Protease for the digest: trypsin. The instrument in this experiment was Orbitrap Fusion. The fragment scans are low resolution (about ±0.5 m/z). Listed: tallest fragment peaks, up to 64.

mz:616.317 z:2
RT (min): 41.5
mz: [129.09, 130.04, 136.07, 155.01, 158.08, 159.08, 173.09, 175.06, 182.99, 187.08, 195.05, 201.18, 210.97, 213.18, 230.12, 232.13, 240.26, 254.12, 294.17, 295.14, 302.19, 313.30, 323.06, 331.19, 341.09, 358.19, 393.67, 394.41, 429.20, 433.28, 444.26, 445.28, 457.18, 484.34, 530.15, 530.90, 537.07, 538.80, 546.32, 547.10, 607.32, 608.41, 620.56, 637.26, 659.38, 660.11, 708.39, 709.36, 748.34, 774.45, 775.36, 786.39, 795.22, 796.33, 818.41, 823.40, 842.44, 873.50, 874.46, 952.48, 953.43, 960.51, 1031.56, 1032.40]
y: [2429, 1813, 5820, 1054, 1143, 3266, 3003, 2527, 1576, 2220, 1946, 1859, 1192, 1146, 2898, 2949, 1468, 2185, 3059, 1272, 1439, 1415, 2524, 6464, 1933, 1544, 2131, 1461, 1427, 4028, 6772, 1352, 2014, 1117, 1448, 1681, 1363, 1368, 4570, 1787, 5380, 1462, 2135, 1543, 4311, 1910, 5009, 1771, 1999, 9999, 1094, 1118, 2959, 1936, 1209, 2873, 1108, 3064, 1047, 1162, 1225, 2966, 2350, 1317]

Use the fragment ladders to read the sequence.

Converting the precursor at m/z 616.317 (2+) to neutral mass gives 1230.619 Da.

Reading the y ions from the C-terminus, with water plus a proton (19.018) as the start:
y1 175.06: +156.04 = R
y2 232.13: +57.07 = G
y4 433.28: +201.15 = a gap consistent with N + S
y5 546.32: +113.04 = L/I
y6 659.38: +113.06 = L/I
y7 774.45: +115.07 = D
y8 873.50: +99.05 = V
y9 960.51: +87.01 = S
y10 1031.56: +71.05 = A
Last y ion to MH+: 200.07 = a gap consistent with A + E, or L/I + S, or T + V

Putting the steps together: [200.07 Da]ASVDLL[201.15 Da]GR. This is not a full sequence. L = Leu or Ile.

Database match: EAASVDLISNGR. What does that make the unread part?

200.07 Da is EA, whose residues add up to 200.080.
201.15 Da is SN, whose residues add up to 201.075.
The whole peptide comes to 1230.620 Da, against 1230.619 measured.

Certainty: 99%
Annotation: 158.08 y1-NH3, 173.09 a2, 175.06 y1, 182.99 b2-H2O, 201.18 b2, 232.13 y2, 254.12 b3-H2O, 331.19 a4, 341.09 b4-H2O, 433.28 y4, 546.32 y5, 607.32 p-H2O++, 659.38 y6, 774.45 y7, 775.36 y7 isotope, 873.50 y8, 874.46 y8 isotope, 960.51 y9, 1031.56 y10, 1032.40 y10 isotope